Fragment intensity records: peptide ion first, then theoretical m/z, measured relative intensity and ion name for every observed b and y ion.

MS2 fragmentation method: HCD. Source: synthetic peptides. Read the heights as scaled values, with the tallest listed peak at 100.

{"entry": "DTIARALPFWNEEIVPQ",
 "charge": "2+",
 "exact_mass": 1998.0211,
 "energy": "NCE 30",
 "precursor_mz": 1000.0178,
 "productMz": [147.076, 244.129, 343.198, 557.304, 586.317, 628.341, 643.338, 707.859, 741.425, 772.381, 985.547, 1171.626, 1285.669, 1414.711, 1543.754, 1656.838, 1755.906],
 "relInt": [14, 100, 6, 2, 2, 3, 2, 6, 30, 2, 6, 7, 2, 2, 5, 3, 9],
 "annotation": ["y_1", "y_2", "y_3", "b_5", "b_10²⁺", "b_6", "b_11²⁺", "b_12²⁺", "b_7", "b_13²⁺", "b_9", "b_10", "b_11", "b_12", "b_13", "b_14", "b_15"]}

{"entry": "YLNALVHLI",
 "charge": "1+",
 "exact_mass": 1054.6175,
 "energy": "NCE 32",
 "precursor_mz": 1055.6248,
 "productMz": [277.155, 382.245, 391.198, 462.235, 481.313, 575.319, 594.397, 674.387, 779.477, 811.446, 924.530],
 "relInt": [8, 100, 30, 58, 22, 39, 7, 26, 6, 83, 48],
 "annotation": ["b_2", "y_3", "b_3", "b_4", "y_4", "b_5", "y_5", "b_6", "y_7", "b_7", "b_8"]}

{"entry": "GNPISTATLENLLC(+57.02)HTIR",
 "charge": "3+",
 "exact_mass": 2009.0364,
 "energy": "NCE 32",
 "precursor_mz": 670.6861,
 "productMz": [172.072, 175.119, 269.124, 288.203, 343.674, 382.208, 389.251, 400.216, 456.758, 513.779, 526.310, 578.301, 634.843, 685.366, 686.340, 720.885, 771.409, 799.424, 814.925, 871.467, 912.508, 919.993, 1026.551, 1155.594, 1268.678, 1369.726, 1440.763],
 "relInt": [25, 13, 18, 6, 2, 3, 14, 2, 2, 6, 21, 8, 11, 22, 49, 18, 19, 42, 100, 19, 16, 20, 30, 32, 16, 12, 3],
 "annotation": ["b_2", "y_1", "b_3", "y_2", "y_5²⁺", "b_4", "y_3", "y_6²⁺", "y_7²⁺", "y_8²⁺", "y_4", "y_9²⁺", "y_10²⁺", "y_11²⁺", "y_5", "y_12²⁺", "y_13²⁺", "y_6", "y_14²⁺", "y_15²⁺", "y_7", "y_16²⁺", "y_8", "y_9", "y_10", "y_11", "y_12"]}

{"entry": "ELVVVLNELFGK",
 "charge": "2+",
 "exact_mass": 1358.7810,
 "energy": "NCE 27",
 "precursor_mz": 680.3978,
 "productMz": [147.113, 204.134, 243.134, 342.202, 351.203, 441.271, 460.266, 464.287, 509.800, 540.339, 559.334, 593.329, 653.423, 707.372, 767.466, 820.456, 896.509, 919.525, 1009.593, 1018.593, 1117.662],
 "relInt": [2, 16, 85, 57, 22, 30, 3, 8, 4, 10, 2, 7, 2, 40, 1, 84, 2, 100, 1, 82, 32],
 "annotation": ["y_1", "y_2", "b_2", "b_3", "y_3", "b_4", "y_8²⁺", "y_4", "y_9²⁺", "b_5", "y_10²⁺", "y_5", "b_6", "y_6", "b_7", "y_7", "b_8", "y_8", "b_9", "y_9", "y_10"]}

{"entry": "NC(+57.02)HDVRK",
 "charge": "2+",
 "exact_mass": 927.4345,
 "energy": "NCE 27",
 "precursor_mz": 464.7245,
 "productMz": [147.113, 275.081, 303.214, 327.688, 391.672, 402.282, 407.703, 412.140, 517.309, 527.167, 626.235, 654.368, 814.399],
 "relInt": [17, 39, 9, 77, 12, 70, 59, 12, 44, 46, 5, 100, 4],
 "annotation": ["y_1", "b_2", "y_2", "y_5²⁺", "b_6²⁺", "y_3", "y_6²⁺", "b_3", "y_4", "b_4", "b_5", "y_5", "y_6"]}

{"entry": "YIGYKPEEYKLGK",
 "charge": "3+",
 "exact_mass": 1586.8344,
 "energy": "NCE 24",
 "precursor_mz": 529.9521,
 "productMz": [277.155, 546.308, 627.840, 656.351, 712.893, 963.515],
 "relInt": [11, 3, 1, 100, 12, 9],
 "annotation": ["b_2", "y_9²⁺", "y_10²⁺", "y_11²⁺", "y_12²⁺", "y_8"]}

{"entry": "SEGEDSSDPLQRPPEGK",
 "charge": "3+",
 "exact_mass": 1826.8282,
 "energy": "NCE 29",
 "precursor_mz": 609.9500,
 "productMz": [147.113, 204.134, 217.082, 274.103, 403.146, 511.293, 518.173, 527.282, 568.807, 612.323, 655.839, 683.383, 713.352, 777.873, 806.384, 811.442, 870.905, 924.526, 1021.579, 1136.606, 1223.638],
 "relInt": [2, 10, 40, 10, 2, 57, 2, 14, 9, 14, 27, 11, 40, 12, 100, 10, 3, 3, 33, 3, 3],
 "annotation": ["y_1", "y_2", "b_2", "b_3", "b_4", "y_9²⁺", "b_5", "y_5", "y_10²⁺", "y_11²⁺", "y_12²⁺", "y_6", "y_13²⁺", "y_14²⁺", "y_15²⁺", "y_7", "y_16²⁺", "y_8", "y_9", "y_10", "y_11"]}

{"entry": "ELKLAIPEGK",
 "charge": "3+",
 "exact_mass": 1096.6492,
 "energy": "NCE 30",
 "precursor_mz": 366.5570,
 "productMz": [147.113, 204.134, 215.618, 243.134, 333.177, 371.229, 430.230, 484.313, 543.314, 555.350, 668.434],
 "relInt": [8, 58, 53, 2, 22, 3, 100, 8, 1, 34, 2],
 "annotation": ["y_1", "y_2", "y_4²⁺", "b_2", "y_3", "b_3", "y_4", "b_4", "y_5", "b_5", "b_6"]}

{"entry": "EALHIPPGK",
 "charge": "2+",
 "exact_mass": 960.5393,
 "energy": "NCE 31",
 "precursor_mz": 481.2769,
 "productMz": [147.113, 201.087, 204.134, 301.187, 324.695, 381.237, 398.240, 416.756, 451.230, 511.324, 564.314, 648.383, 661.367, 761.467, 815.441],
 "relInt": [15, 11, 8, 24, 15, 8, 100, 5, 26, 15, 23, 8, 4, 2, 2],
 "annotation": ["y_1", "b_2", "y_2", "y_3", "y_6²⁺", "y_7²⁺", "y_4", "y_8²⁺", "b_4", "y_5", "b_5", "y_6", "b_6", "y_7", "b_8"]}

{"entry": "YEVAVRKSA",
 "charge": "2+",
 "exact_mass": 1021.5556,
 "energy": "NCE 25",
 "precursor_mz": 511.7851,
 "productMz": [293.113, 365.732, 392.182, 430.253, 461.283, 463.219, 467.261, 560.352, 631.389, 730.457, 846.483, 859.500],
 "relInt": [88, 50, 12, 19, 12, 6, 12, 19, 56, 100, 6, 12],
 "annotation": ["b_2", "y_7²⁺", "b_3", "y_8²⁺", "y_4", "b_4", "b_8²⁺", "y_5", "y_6", "y_7", "b_7", "y_8"]}

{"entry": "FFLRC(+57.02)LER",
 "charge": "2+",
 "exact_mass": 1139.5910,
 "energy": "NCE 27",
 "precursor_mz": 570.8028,
 "productMz": [175.119, 295.144, 304.162, 367.192, 408.228, 417.246, 423.734, 483.747, 497.269, 564.329, 577.276, 724.360, 837.444, 966.487],
 "relInt": [100, 29, 4, 3, 3, 4, 6, 5, 5, 11, 20, 2, 8, 72],
 "annotation": ["y_1", "b_2", "y_2", "y_5²⁺", "b_3", "y_3", "y_6²⁺", "b_7²⁺", "y_7²⁺", "b_4", "y_4", "b_5", "b_6", "b_7"]}